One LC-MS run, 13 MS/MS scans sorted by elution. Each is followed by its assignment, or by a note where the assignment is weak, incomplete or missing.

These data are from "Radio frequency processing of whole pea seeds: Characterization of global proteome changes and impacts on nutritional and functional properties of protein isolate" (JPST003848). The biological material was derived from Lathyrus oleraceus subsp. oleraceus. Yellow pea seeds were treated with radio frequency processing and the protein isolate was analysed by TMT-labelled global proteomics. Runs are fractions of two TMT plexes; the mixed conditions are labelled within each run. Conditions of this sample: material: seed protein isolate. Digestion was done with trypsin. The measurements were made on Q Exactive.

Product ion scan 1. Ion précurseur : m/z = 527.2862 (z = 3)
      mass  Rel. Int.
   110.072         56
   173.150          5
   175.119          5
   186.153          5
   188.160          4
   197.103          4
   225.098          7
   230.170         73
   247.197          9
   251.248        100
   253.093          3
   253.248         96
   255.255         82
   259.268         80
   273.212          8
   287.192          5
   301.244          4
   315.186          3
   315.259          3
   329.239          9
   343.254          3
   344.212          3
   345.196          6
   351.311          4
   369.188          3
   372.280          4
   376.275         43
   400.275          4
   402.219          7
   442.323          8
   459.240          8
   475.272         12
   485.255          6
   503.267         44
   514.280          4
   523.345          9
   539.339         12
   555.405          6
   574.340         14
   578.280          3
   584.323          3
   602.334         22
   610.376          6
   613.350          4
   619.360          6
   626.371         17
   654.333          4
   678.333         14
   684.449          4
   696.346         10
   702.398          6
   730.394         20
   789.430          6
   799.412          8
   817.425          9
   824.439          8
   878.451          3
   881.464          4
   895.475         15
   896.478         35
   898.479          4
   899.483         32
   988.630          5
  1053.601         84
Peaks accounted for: y1 = 376.28, y2 = 523.35, y3 = 610.38, b1 = 345.20, b2 = 402.22, b3 = 503.27, b4 = 602.33, b5 = 730.39, b6 = 817.43, b3-H2O = 485.26, b4-H2O = 584.32, b6-H2O = 799.41, a3 = 475.27, a4 = 574.34, a5 = 702.40, a6 = 789.43, Imm-H = 110.07, whole tag = 230.17
Assignment: (+229.16)-DGTVQSH(+15.99)SFK(+229.16) (confidence 0.50); another sequence or form (confidence 0.50)
Precursor neutral mass: 1578.837 Da

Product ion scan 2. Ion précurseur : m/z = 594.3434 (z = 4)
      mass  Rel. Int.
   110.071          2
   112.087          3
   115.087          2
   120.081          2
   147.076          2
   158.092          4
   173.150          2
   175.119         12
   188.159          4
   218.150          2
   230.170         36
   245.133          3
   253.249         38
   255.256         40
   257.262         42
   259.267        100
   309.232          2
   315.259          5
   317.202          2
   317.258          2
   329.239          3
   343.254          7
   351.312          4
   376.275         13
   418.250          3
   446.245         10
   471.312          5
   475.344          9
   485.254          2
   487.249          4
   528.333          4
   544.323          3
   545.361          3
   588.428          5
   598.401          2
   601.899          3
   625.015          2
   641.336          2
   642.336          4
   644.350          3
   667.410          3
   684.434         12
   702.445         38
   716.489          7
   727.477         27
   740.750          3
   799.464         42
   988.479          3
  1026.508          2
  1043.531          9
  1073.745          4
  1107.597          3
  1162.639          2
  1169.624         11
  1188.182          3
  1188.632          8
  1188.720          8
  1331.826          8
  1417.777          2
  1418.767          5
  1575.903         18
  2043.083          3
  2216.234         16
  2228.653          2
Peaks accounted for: y1 = 376.28, y2 = 475.34, y3 = 588.43, y5 = 716.49, y6 = 1073.75, y7²⁺ = 601.90, y8 = 1331.83, y10 = 1575.90, b1 = 343.25, b2 = 471.31, b3 = 528.33, b4 = 684.43, b5 = 799.46, b7 = 1043.53, b4-NH3 = 667.41, b7-NH3 = 1026.51, a1 = 315.26, Imm-R-NH3 = 112.09, whole tag = 230.17
Assignment: (+229.16)-LQGRN(+0.98)EDEEK(+229.16)GAIVK(+229.16) (confidence 0.98)
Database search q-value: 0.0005
Precursor neutral mass: 2373.344 Da

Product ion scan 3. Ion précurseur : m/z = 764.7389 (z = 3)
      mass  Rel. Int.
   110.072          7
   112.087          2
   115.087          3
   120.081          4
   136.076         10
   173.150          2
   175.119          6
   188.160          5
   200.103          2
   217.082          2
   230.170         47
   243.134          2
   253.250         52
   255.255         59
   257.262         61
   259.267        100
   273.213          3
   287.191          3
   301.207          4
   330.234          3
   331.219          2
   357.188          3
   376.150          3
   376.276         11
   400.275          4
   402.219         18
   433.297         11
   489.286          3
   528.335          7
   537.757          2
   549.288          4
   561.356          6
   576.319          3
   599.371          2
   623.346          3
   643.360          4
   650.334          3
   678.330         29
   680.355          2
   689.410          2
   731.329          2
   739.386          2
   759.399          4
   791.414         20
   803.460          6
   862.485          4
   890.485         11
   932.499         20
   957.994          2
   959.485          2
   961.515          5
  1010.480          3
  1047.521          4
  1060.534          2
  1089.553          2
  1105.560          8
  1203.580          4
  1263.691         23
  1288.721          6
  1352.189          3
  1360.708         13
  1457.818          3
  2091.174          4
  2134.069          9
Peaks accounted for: y1 = 376.28, y2 = 433.30, y3 = 561.36, y4 = 689.41, y5 = 803.46, y6 = 932.50, y7 = 1047.52, b1 = 287.19, b2 = 402.22, b3 = 549.29, b4 = 678.33, b5 = 791.41, b6 = 890.49, b7 = 961.52, b9²⁺ = 623.35, b10 = 1360.71, a4 = 650.33, a6 = 862.49, Imm-R-NH3 = 112.09, Imm-F = 120.08, whole tag = 230.17
Assignment: (+229.16)-GDFELVAQRN(+0.98)ENQQGK(+229.16) (confidence 0.90)
Source protein: Cupin type-1 domain-containing protein (KIW84_056028, A0A9D4X1R0)
Position in protein: 318-333
Precursor neutral mass: 2291.195 Da

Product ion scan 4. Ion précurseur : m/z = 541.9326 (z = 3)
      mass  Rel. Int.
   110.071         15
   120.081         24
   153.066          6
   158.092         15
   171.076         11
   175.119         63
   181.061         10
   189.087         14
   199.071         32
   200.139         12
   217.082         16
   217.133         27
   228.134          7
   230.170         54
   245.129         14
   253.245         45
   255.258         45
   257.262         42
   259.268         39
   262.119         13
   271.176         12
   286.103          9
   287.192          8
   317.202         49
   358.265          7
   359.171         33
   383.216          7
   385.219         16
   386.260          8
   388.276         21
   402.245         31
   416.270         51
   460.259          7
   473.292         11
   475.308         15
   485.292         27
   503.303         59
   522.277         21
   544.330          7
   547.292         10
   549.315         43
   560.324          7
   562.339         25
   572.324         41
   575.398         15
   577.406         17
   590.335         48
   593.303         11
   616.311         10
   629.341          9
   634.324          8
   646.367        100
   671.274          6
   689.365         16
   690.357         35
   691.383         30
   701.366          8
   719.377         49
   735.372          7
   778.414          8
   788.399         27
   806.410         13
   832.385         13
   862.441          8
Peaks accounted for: none made
Assignment: no reliable match
Precursor neutral mass: 1622.776 Da

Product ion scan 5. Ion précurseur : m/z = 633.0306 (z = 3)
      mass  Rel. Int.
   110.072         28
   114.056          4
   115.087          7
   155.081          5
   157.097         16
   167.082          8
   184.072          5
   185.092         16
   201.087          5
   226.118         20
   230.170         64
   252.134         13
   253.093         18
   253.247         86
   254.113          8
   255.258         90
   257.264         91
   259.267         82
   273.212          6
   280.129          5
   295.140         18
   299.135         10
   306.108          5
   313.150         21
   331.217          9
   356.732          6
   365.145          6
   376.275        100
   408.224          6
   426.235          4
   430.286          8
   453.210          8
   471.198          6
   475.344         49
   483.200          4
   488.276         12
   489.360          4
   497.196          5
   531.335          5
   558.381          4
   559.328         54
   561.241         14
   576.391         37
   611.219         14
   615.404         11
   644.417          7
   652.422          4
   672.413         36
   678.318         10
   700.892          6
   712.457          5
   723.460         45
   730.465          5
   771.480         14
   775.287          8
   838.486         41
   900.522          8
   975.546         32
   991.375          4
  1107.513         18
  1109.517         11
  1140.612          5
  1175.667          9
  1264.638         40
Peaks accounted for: none made
Assignment: none found
Precursor neutral mass: 1896.070 Da

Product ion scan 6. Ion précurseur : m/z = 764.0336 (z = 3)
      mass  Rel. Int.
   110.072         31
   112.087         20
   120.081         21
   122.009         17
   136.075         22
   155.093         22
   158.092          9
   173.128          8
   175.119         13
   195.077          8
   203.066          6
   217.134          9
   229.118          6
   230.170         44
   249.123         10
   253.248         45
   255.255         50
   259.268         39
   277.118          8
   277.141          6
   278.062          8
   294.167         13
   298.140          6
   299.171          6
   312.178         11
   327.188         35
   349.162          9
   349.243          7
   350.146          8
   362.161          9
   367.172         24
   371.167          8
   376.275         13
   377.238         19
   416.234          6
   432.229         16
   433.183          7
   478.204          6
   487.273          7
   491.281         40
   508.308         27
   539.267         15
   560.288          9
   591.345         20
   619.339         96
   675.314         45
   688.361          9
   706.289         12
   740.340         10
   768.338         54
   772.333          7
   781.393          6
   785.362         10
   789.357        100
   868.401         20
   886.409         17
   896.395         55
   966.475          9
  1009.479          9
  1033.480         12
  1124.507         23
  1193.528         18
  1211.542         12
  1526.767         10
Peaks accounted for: y1 = 175.12, y2 = 312.18, b1 = 377.24, b2 = 491.28, b3 = 619.34, b4 = 768.34, b5 = 896.40, b6 = 1009.48, b7 = 1124.51, y1-NH3 = 158.09, y2-H2O = 294.17, a1 = 349.24, a3 = 591.35, a4 = 740.34, a5 = 868.40, PDH internal = 350.15, Imm-H = 110.07, Imm-R-NH3 = 112.09, Imm-F = 120.08, whole tag = 230.17
Assignment: [+229.1629]-FNQC[+45.9877]QLDTIN[+0.9840]ALEPDHR (confidence 0.60); [+229.1629]-FNQC[+45.9877]QLDTINALEPDHR isolated at M+1 (confidence 0.25); another sequence or form (confidence 0.15)
Precursor neutral mass: 2289.079 Da

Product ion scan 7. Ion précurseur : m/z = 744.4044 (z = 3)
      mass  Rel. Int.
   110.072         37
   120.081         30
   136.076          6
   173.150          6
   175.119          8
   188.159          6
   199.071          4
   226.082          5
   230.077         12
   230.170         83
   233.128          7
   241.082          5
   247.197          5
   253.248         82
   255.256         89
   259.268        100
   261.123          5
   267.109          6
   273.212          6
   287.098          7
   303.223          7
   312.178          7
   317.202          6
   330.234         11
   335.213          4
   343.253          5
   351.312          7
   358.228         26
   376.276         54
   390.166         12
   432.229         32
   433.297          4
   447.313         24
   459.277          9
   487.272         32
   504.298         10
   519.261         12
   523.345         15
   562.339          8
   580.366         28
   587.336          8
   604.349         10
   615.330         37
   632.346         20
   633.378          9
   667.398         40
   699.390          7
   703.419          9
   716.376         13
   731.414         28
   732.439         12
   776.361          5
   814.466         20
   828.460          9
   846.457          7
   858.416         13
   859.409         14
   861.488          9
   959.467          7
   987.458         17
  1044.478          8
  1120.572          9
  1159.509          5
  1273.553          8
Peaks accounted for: y1 = 376.28, y2 = 447.31, y3 = 562.34, y4 = 633.38, y5 = 732.44, y6 = 861.49, b1 = 317.20, b2 = 432.23, b3 = 519.26, b4 = 632.35, b5 = 731.41, b6 = 828.46, b8 = 1120.57, a4 = 604.35, a5 = 703.42, PYE internal = 390.17, Imm-H = 110.07, Imm-Y = 136.08, whole tag = 230.17
Assignment: (+229.16)-SN(+0.98)SLVPYELHEVADAK(+229.16) (confidence 0.99)
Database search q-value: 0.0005
Source protein: Cysteine proteinase inhibitor (KIW84_044763, A0A9D4XGY3)
Position in protein: 183-198
Precursor neutral mass: 2230.191 Da

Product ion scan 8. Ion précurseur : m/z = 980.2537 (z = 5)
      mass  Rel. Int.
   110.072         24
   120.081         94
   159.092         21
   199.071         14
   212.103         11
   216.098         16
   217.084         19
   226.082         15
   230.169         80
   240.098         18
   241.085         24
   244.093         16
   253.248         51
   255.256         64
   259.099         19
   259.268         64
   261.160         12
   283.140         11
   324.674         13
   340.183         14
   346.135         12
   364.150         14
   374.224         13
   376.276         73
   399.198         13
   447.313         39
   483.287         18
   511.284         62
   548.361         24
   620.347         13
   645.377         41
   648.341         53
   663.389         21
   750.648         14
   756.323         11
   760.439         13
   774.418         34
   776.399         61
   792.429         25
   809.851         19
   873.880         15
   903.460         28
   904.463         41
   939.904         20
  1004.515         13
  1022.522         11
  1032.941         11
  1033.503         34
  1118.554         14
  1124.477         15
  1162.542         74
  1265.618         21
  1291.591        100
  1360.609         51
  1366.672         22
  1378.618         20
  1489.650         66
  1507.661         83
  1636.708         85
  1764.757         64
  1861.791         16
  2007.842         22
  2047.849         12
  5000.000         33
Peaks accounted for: y1 = 376.28, y2 = 447.31, y3 = 548.36, y4 = 663.39, y5 = 792.43, y7 = 1022.52, b2 = 374.22, b3 = 511.28, b4 = 648.34, b4²⁺ = 324.67, b5 = 776.40, b6 = 904.46, b10 = 1360.61, b11 = 1489.65, b12²⁺ = 809.85, b13²⁺ = 873.88, b18²⁺ = 1124.48, y4-H2O = 645.38, y5-H2O = 774.42, y6-H2O = 903.46, y7-H2O = 1004.52, y8-H2O = 1118.55, y9-H2O = 1265.62, y10-H2O = 1366.67, a3 = 483.29, a4 = 620.35, ES-H2O internal = 199.07, QQ(-17.03)-CO internal = 212.10, NT internal = 216.10, ES internal = 217.08, NE-H2O internal = 226.08, QQ(-17.03) internal = 240.10, NE internal = 244.09, FL internal = 261.16, SEF internal = 364.15, Imm-H = 110.07, Imm-F = 120.08, whole tag = 230.17
Assignment: (+229.16)-SGHHQQQ(-17.03)EESEEQNEGNSVLSGFSSEFLAQTFNTEEDTAK(+229.16) (confidence 0.30); (+229.16)-SGHHQQ(-17.03)QEESEEQNEGNSVLSGFSSEFLAQTFNTEEDTAK(+229.16) (confidence 0.05); another sequence or form (confidence 0.65)
Precursor neutral mass: 4896.232 Da

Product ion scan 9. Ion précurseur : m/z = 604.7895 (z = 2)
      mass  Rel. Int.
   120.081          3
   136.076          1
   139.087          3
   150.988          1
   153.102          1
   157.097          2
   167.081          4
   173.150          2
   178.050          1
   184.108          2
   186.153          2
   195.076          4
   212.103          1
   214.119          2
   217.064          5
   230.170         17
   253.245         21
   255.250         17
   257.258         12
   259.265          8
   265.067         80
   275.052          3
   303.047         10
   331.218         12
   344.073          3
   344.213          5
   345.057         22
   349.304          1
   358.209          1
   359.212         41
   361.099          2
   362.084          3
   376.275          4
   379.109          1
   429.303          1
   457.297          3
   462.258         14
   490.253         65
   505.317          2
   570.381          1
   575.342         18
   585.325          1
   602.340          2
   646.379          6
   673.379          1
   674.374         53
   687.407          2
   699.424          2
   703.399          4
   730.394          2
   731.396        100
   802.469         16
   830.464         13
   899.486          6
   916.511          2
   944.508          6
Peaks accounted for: y2 = 265.07, y3 = 379.11, b1 = 359.21, b2 = 490.25, b4 = 674.37, b5 = 731.40, b6 = 830.46, b7 = 944.51, y3-H2O = 361.10, y3-NH3 = 362.08, b3-H2O = 585.33, a1 = 331.22, a2 = 462.26, a3 = 575.34, a4 = 646.38, a5 = 703.40, a6 = 802.47, a7 = 916.51, GV internal = 157.10, NP-CO internal = 184.11, NP internal = 212.10, VN internal = 214.12, whole tag = 230.17
Assignment: [+229.1629]-EMLAGVNPC[+45.9877] (confidence 0.65); another sequence or form (confidence 0.35)
Precursor neutral mass: 1207.564 Da

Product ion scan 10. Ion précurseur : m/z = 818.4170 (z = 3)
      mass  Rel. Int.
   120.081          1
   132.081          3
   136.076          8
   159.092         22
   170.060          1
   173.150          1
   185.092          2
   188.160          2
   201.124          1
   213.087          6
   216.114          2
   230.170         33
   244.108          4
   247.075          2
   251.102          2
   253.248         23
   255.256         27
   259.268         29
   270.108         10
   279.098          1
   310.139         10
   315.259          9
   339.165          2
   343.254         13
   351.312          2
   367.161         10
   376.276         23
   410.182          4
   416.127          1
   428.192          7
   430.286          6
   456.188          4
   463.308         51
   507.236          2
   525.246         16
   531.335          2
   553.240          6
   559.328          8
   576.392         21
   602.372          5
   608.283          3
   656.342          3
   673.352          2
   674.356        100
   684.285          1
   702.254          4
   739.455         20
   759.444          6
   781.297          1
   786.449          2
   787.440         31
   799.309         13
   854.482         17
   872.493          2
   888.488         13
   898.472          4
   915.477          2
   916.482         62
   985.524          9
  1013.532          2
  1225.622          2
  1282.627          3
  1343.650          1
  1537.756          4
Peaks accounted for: y1 = 376.28, y2 = 463.31, y3 = 576.39, y4 = 739.46, y5 = 854.48, y6 = 985.52, y9 = 1343.65, y11 = 1537.76, b1 = 343.25, b2 = 430.29, b3 = 559.33, b4 = 674.36, b5 = 787.44, b6 = 916.48, b7 = 1013.53, b9 = 1225.62, b10 = 1282.63, b4-H2O = 656.34, b6-H2O = 898.47, a1 = 315.26, a3 = 531.34, a5 = 759.44, a6 = 888.49, PN(+0.98)-CO internal = 185.09, LS internal = 201.12, PN(+0.98) internal = 213.09, GW-CO internal = 216.11, GW internal = 244.11, MD internal = 247.08, DY-CO internal = 251.10, PN(+0.98)G internal = 270.11, DY internal = 279.10, PPN(+0.98) internal = 310.14, PPN(+0.98)G internal = 367.16, PN(+0.98)GW internal = 456.19, PPN(+0.98)GW internal = 553.24, PPN(+0.98)GWM internal = 684.29, PN(+0.98)GWMD internal = 702.25, Imm-Y = 136.08, Imm-W = 159.09, whole tag = 230.17
Assignment: (+229.16)-ISEDIEPPN(+0.98)GWMDYLSK(+229.16) (confidence 0.98)
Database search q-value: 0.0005
Precursor neutral mass: 2452.229 Da

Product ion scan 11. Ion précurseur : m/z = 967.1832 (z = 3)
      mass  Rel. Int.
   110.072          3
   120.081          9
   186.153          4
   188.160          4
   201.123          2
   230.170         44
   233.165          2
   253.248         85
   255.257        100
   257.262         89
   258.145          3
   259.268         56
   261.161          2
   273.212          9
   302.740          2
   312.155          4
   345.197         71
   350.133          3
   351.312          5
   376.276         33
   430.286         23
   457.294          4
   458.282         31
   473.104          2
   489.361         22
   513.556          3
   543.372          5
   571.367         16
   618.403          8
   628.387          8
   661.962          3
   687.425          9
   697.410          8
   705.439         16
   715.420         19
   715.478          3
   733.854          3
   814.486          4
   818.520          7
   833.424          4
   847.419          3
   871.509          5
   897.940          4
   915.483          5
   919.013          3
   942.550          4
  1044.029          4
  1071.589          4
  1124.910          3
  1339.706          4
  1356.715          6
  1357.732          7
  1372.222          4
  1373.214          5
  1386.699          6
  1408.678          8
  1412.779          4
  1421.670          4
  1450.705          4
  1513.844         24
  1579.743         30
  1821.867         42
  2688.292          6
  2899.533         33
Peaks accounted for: y1 = 376.28, y2 = 489.36, y3 = 618.40, y4 = 705.44, y5 = 818.52, b1 = 345.20, b2 = 458.28, b3 = 571.37, b4 = 628.39, b5 = 715.42, b6 = 814.49, b7 = 871.51, b8 = 942.55, b9 = 1071.59, b12 = 1408.68, b14 = 1579.74, b16 = 1821.87, y4-H2O = 687.43, b5-H2O = 697.41, a2 = 430.29, a3 = 543.37, parent = 2899.53, LS internal = 201.12, LF-CO internal = 233.17, LGS internal = 258.15, LF internal = 261.16, Imm-F = 120.08, whole tag = 230.17
Assignment: (+229.16)-DILGSVGAEAEDGNIELFLSEIK(+229.16) with a sodium ion in place of a proton (+21.982 Da); the site is not settled (confidence 0.90)
Source protein: Uncharacterized protein (KIW84_062186, A0A9D5A5H5)
Position in protein: 25-47
Precursor neutral mass: 2898.528 Da

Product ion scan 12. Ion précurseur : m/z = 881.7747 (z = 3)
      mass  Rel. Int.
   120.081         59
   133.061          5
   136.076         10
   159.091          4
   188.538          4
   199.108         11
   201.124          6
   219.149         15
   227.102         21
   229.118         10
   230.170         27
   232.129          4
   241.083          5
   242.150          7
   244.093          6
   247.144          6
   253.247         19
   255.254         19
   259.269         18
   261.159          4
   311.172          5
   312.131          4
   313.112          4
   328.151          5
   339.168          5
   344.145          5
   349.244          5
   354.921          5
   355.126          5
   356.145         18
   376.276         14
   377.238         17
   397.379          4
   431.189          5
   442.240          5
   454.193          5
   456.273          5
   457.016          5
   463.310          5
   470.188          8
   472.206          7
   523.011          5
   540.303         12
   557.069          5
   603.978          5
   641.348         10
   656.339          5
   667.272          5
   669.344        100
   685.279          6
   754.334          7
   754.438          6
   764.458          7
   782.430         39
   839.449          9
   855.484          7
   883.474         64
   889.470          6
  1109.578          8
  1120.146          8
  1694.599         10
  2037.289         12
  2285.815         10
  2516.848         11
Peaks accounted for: y1 = 133.06, y2 = 232.13, b1 = 377.24, b2 = 540.30, b3 = 669.34, b4 = 782.43, b5 = 883.47, b7 = 1109.58, a1 = 349.24, a3 = 641.35, a4 = 754.44, a5 = 855.48, TP internal = 199.11, DL-CO internal = 201.12, FV-CO internal = 219.15, PE internal = 227.10, DL internal = 229.12, QL internal = 242.15, EN internal = 244.09, FV internal = 247.14, IF internal = 261.16, TPE internal = 328.15, DLD internal = 344.15, PEE internal = 356.15, PEEN internal = 470.19, QDLD internal = 472.21, PEENSQ internal = 685.28, Imm-F = 120.08, Imm-Y = 136.08, whole tag = 230.17
Assignment: (+229.16)-FYEITPEENSQLQDLDIFVN (confidence 0.90)
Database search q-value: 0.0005
Source protein: Cupin type-1 domain-containing protein (KIW84_056028, A0A9D4X1R0)
Position in protein: 270-289
Precursor neutral mass: 2642.302 Da

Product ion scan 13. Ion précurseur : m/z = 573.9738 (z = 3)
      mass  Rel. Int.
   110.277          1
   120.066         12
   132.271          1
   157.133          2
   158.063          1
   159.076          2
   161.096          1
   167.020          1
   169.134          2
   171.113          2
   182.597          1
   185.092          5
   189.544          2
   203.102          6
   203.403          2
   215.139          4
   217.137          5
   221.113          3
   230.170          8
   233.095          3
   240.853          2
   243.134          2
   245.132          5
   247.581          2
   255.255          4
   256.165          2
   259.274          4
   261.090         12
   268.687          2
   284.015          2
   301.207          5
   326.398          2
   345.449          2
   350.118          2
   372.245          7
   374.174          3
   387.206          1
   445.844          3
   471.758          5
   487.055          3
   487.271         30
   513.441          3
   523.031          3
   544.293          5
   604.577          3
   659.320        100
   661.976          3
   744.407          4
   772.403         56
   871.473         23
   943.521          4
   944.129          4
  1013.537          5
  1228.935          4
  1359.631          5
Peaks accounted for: y1 = 120.07, y2 = 221.11, b1 = 301.21, b2 = 372.25, b3 = 487.27, b4 = 544.29, b5 = 659.32, b6 = 772.40, b7 = 871.47, b9 = 1013.54, y2-H2O = 203.10, a6 = 744.41, VA internal = 171.11, LT internal = 215.14, IM-CO internal = 217.14, ME-CO internal = 233.10, EL internal = 243.13, IM internal = 245.13, AAI internal = 256.17, ME internal = 261.09, IME internal = 374.17, AAIM internal = 387.21, whole tag = 230.17
Assignment: (+229.16)-AAN(+0.98)GDIVAAIMELTT (confidence 0.99)
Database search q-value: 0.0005
Source protein: NAC-A/B domain-containing protein (KIW84_032764, A0A9D4XU61)
Position in protein: 187-201
Precursor neutral mass: 1718.900 Da